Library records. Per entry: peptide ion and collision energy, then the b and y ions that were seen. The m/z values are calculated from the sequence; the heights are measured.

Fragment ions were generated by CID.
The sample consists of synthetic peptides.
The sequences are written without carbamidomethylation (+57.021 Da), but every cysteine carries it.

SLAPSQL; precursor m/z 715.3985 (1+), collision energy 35
> (260.16; 30) y2
> (347.19; 20) y3
> (369.21; 10) b4
> (444.25; 1000) y4
> (456.25; 20) b5
> (515.28; 250) y5
> (584.30; 180) b6

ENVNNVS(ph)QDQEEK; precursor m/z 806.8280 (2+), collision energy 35
> (244.09; 30) b2
> (276.16; 50) y2
> (343.16; 30) b3
> (405.20; 100) y3
> (457.20; 20) b4
> (533.26; 130) y4
> (571.25; 60) b5
> (578.73; 30) y9^2
> (635.75; 280) y10^2
> (648.28; 220) y5
> (670.32; 170) b6
> (685.29; 100) y11^2
> (742.31; 90) y12^2
> (776.34; 110) y6
> (943.34; 1000) y7
> (965.37; 30) b8
> (1042.41; 160) y8
> (1080.40; 50) b9
> (1156.45; 140) y9
> (1208.46; 30) b10
> (1270.49; 170) y10
> (1337.50; 40) b11
> (1369.56; 20) y11
> (1466.54; 50) b12

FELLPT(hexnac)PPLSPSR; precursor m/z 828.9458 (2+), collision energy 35
> (277.12; 170) b2
> (359.20; 50) y3
> (377.22; 40) y7^2
> (390.20; 410) b3
> (446.24; 60) y4
> (503.29; 1000) b4
> (577.81; 160) y9^2
> (600.34; 40) b5
> (634.35; 100) y10^2
> (690.89; 20) y11^2
> (753.43; 280) y7
> (755.41; 40) y12^2
> (904.47; 30) b6
> (1154.61; 790) y9
> (1211.66; 20) b9
> (1267.69; 40) y10

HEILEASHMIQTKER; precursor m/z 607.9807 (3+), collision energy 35
> (175.12; 20) y1
> (267.11; 140) b2
> (304.16; 30) y2
> (331.19; 20) y5^2
> (347.18; 10) b6^2
> (380.19; 80) b3
> (387.73; 40) y6^2
> (390.70; 20) b7^2
> (432.26; 60) y3
> (453.25; 70) y7^2
> (459.23; 320) b8^2
> (493.28; 80) b4
> (521.78; 700) y8^2
> (524.75; 300) b9^2
> (533.30; 150) y4
> (565.29; 100) y9^2
> (581.29; 70) b10^2
> (600.81; 80) y10^2
> (622.32; 50) b5
> (645.32; 70) b11^2
> (661.36; 170) y5
> (665.33; 90) y11^2
> (693.36; 40) b6
> (695.84; 30) b12^2
> (721.87; 330) y12^2
> (759.89; 40) b13^2
> (774.45; 300) y6
> (778.42; 1000) y13^2
> (780.39; 140) b7
> (824.41; 90) b14^2
> (842.94; 750) y14^2
> (905.49; 160) y7
> (917.45; 40) b8
> (1042.55; 30) y8
> (1048.49; 20) b9

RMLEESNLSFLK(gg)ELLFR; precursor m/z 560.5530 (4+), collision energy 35
> (175.12; 20) y1
> (218.14; 20) y3^2
> (265.64; 20) b4^2
> (274.68; 20) y4^2
> (288.15; 30) b2
> (322.19; 350) y2
> (330.16; 70) b5^2
> (339.20; 20) y5^2
> (373.68; 50) b6^2
> (393.90; 20) y8^3
> (401.23; 80) b3
> (422.91; 30) y9^3
> (430.70; 70) b7^2
> (435.27; 670) y3
> (460.27; 150) y6^2
> (460.61; 100) y10^3
> (487.24; 500) b8^2
> (498.62; 50) y11^3
> (516.81; 130) y7^2
> (521.60; 170) b12^3
> (527.63; 160) y12^3
> (530.28; 230) b4
> (548.36; 180) y4
> (564.62; 20) b13^3
> (570.65; 20) y13^3
> (590.35; 210) y8^2
> (602.31; 150) b14^3
> (604.29; 40) b10^2
> (613.66; 10) y14^3
> (633.86; 1000) y9^2
> (640.01; 190) b15^3
> (651.35; 30) y15^3
> (659.32; 130) b5
> (660.83; 200) b11^2
> (677.40; 160) y5
> (689.03; 20) b16^3
> (690.41; 350) y10^2
> (695.03; 10) y16^3
> (746.35; 50) b6
> (747.43; 200) y11^2
> (781.90; 60) b12^2
> (790.94; 180) y12^2
> (846.42; 200) b13^2
> (855.46; 60) y13^2
> (860.39; 110) b7
> (902.97; 180) b14^2
> (973.48; 10) b8

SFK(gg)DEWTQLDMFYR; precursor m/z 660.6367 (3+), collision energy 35
> (235.11; 70) b2
> (243.13; 20) y3^2
> (338.18; 160) y2
> (422.70; 60) y6^2
> (454.20; 30) b6^2
> (477.25; 230) b3
> (485.25; 290) y3
> (486.73; 220) y7^2
> (504.72; 160) b7^2
> (537.26; 350) y8^2
> (568.75; 360) b8^2
> (592.27; 60) b4
> (616.29; 650) y4
> (625.30; 310) b9^2
> (630.30; 150) y9^2
> (682.81; 250) b10^2
> (694.82; 20) y10^2
> (721.32; 110) b5
> (731.32; 1000) y5
> (748.33; 150) b11^2
> (752.33; 70) y11^2
> (821.86; 60) b12^2
> (844.40; 500) y6
> (873.40; 880) y12^2
> (903.40; 80) b13^2
> (907.39; 220) b6
> (946.94; 10) y13^2
> (972.46; 150) y7
> (1008.44; 110) b7
> (1073.51; 40) y8
> (1136.50; 60) b8

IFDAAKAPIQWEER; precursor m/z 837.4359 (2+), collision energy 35
> (304.16; 30) y2
> (359.20; 10) b7^2
> (376.19; 70) b3
> (433.20; 20) y3
> (447.22; 40) b4
> (518.26; 120) b5
> (578.81; 50) y9^2
> (614.33; 30) y10^2
> (619.28; 40) y4
> (646.36; 60) b6
> (649.85; 140) y11^2
> (707.36; 100) y12^2
> (717.39; 330) b7
> (747.34; 40) y5
> (780.89; 70) y13^2
> (814.45; 30) b8
> (860.43; 20) y6
> (927.53; 20) b9
> (957.48; 1000) y7
> (1028.52; 770) y8
> (1055.59; 20) b10
> (1156.61; 220) y9
> (1227.65; 80) y10
> (1241.67; 10) b11
> (1298.69; 20) y11
> (1370.71; 40) b12
> (1413.71; 20) y12
> (1499.75; 20) b13

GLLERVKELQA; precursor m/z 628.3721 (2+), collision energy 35
> (218.11; 120) y2
> (284.20; 80) b3
> (331.20; 90) y3
> (398.76; 60) b7^2
> (413.24; 40) b4
> (422.26; 40) y7^2
> (460.24; 70) y4
> (463.28; 290) b8^2
> (486.78; 40) y8^2
> (519.82; 560) b9^2
> (543.32; 290) y9^2
> (569.34; 280) b5
> (583.85; 1000) b10^2
> (588.34; 160) y5
> (599.86; 30) y10^2
> (668.41; 430) b6
> (687.40; 100) y6
> (796.50; 910) b7
> (843.50; 100) y7
> (925.55; 460) b8
> (972.55; 100) y8
> (1038.63; 700) b9
> (1085.63; 70) y9

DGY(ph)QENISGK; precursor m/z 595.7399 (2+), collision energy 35
> (204.13; 150) y2
> (291.17; 750) y3
> (388.20; 50) y7^2
> (404.25; 220) y4
> (416.09; 260) b3
> (509.72; 150) y8^2
> (518.29; 280) y5
> (538.23; 1000) y9^2
> (544.14; 210) b4
> (647.34; 300) y6
> (673.19; 130) b5
> (775.39; 420) y7
> (787.23; 120) b6
> (900.31; 450) b7
> (987.35; 100) b8
> (1018.42; 50) y8
> (1044.37; 60) b9
> (1075.45; 10) y9

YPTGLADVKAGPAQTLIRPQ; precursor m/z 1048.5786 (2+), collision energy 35
> (400.23; 70) y3
> (513.31; 40) y4
> (532.28; 40) b5
> (537.28; 70) b11^2
> (585.81; 10) b12^2
> (603.31; 70) b6
> (626.40; 70) y5
> (640.38; 50) y12^2
> (689.91; 160) y13^2
> (718.34; 480) b7
> (727.45; 100) y6
> (747.43; 30) y14^2
> (782.94; 70) y15^2
> (817.41; 180) b8
> (839.49; 30) y16^2
> (855.50; 50) y7
> (868.00; 310) y17^2
> (918.52; 360) y18^2
> (927.02; 560) b18^2
> (945.50; 220) b9
> (967.05; 170) y19^2
> (975.54; 70) b19^2
> (1016.54; 380) b10
> (1023.59; 410) y9
> (1073.56; 170) b11
> (1080.62; 1000) y10
> (1151.65; 1000) y11
> (1241.65; 30) b13
> (1279.75; 660) y12
> (1369.71; 60) b14
> (1378.82; 960) y13
> (1470.76; 30) b15
> (1493.84; 190) y14
> (1564.88; 130) y15
> (1583.84; 40) b16
> (1696.93; 80) b17
> (1734.99; 20) y17
> (1836.03; 50) y18
> (1853.03; 10) b18

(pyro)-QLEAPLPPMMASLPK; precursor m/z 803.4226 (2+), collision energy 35
> (244.17; 30) y2
> (354.17; 40) b3
> (357.25; 10) y3
> (425.20; 140) b4
> (444.28; 20) y4
> (486.26; 140) y9^2
> (515.32; 20) y5
> (522.26; 190) b5
> (591.32; 380) y11^2
> (626.84; 140) y12^2
> (635.34; 350) b6
> (646.36; 30) y6
> (732.39; 30) b7
> (747.91; 20) y14^2
> (777.40; 20) y7
> (874.45; 30) y8
> (960.49; 10) b9
> (971.51; 1000) y9
> (1084.59; 10) y10
> (1091.53; 20) b10
> (1162.56; 30) b11
> (1181.64; 190) y11
> (1249.60; 10) b12
> (1362.68; 30) b13
> (1459.73; 10) b14

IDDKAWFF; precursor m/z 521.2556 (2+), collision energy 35
> (166.09; 280) y1
> (229.12; 140) b2
> (313.15; 370) y2
> (344.15; 40) b3
> (349.69; 10) y5^2
> (365.18; 20) b6^2
> (407.20; 60) y6^2
> (438.72; 500) b7^2
> (464.71; 60) y7^2
> (472.24; 150) b4
> (499.23; 640) y3
> (543.28; 60) b5
> (570.27; 20) y4
> (698.37; 160) y5
> (729.36; 400) b6
> (813.39; 480) y6
> (876.43; 1000) b7
> (928.42; 240) y7